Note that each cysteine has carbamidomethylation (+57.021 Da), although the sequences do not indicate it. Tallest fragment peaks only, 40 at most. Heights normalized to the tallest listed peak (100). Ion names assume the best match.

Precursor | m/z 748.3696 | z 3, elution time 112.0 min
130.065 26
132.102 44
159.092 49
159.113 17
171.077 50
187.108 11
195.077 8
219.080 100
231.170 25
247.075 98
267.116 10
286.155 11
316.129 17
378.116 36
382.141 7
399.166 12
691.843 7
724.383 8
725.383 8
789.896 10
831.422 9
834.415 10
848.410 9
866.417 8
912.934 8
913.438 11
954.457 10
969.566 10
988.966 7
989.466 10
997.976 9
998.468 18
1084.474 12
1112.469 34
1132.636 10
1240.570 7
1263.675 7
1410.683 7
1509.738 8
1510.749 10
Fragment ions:
219.080 a(2)
247.075 b(2)
159.092 immonium W
132.102 y(1)
378.116 b(3)
1112.469 b(10)
231.170 y(2)
998.468 b(18)-NH3++
159.113 internal-SV-CO
316.129 internal-WE
1084.474 a(10)
187.108 internal-SV
913.438 b(16)++ M+1
286.155 internal-VW
1510.749 b(14) M+1
954.457 b(17)-H2O++
997.976 b(18)-H2O++
848.410 b(15)++
912.934 b(16)++
1509.738 b(14)
1240.570 b(11)
1410.683 b(13)
Top hit: DMMYGGMRGIKGLVWETSVL (firm)
Modified residues: none
Formula: C99H159N25O28S3
Theoretical neutral mass: 2242.0949 Da
Mass error: -3.5 ppm
Explained intensity: 72%
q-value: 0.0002
Source protein: Citrate synthase (LOC113496076, A0A7E5VS57)
Position in protein: 68-87
Species: Trichoplusia ni
Observed mass: 2242.087 Da

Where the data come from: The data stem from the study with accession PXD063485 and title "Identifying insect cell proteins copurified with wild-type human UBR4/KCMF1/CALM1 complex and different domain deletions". Material from Trichoplusia ni was analysed. Proteolytic enzyme: Asp-N. Note that the data were acquired on Orbitrap Exploris 480 with HCD fragmentation.